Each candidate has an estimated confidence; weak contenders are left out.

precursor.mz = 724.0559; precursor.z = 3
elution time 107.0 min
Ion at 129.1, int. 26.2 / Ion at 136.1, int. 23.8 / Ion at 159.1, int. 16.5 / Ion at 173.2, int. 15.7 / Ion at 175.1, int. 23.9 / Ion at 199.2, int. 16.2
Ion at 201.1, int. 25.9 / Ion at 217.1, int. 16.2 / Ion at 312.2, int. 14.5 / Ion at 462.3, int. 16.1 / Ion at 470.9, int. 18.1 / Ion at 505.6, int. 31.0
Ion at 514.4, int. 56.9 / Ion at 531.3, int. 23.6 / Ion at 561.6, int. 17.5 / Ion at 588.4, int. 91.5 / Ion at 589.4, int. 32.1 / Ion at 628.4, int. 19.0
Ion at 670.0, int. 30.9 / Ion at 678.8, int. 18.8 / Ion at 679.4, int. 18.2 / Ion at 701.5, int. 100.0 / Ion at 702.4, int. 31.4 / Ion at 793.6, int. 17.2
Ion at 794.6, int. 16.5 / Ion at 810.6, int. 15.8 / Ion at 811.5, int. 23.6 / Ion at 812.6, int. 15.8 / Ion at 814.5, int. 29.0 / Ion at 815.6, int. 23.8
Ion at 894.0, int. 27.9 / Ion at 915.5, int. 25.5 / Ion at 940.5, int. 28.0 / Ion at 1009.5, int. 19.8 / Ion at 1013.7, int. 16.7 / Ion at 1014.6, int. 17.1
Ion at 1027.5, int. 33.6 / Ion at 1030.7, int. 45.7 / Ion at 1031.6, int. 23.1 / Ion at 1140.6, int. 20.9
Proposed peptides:
* ANLRDLQESIDTLIGNLER 0.99
PTMs: none
Elemental formula: C91H156N28O33
Calculated monoisotopic mass: 2169.1390 Da
Intensity explained: 68%
Bond coverage: 10 of 18
Organism: Mus musculus
Measured neutral mass: 2169.146 Da
Fragment ions:
175.1 y1
531.3 y4
588.4 y5
701.5 y6
814.5 y7
915.5 y8
1030.7 y9
811.5 b7
940.5 b8
470.9 b8^2
1027.5 b9
514.4 b9^2
1140.6 b10
628.4 b11^2
678.8 b12^2
1009.5 b9-H2O
505.6 b9-H2O^2
670.0 b12-H2O^2
589.4 y5 iso1
702.4 y6 iso1
812.6 b7 iso1
1031.6 y9 iso1

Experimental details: Taxon: Mus musculus. The sample: strain: TX1072 female embryonic stem cell line or derived clone; material: embryonic stem cell nuclear extract; extract: anti-FLAG immunoprecipitation, on-bead digest. Proteins were proteolysed with trypsin. Fragmentation was carried out by HCD, with Orbitrap Fusion as the instrument. Low-resolution MS/MS; allow 0.5 m/z on fragment masses.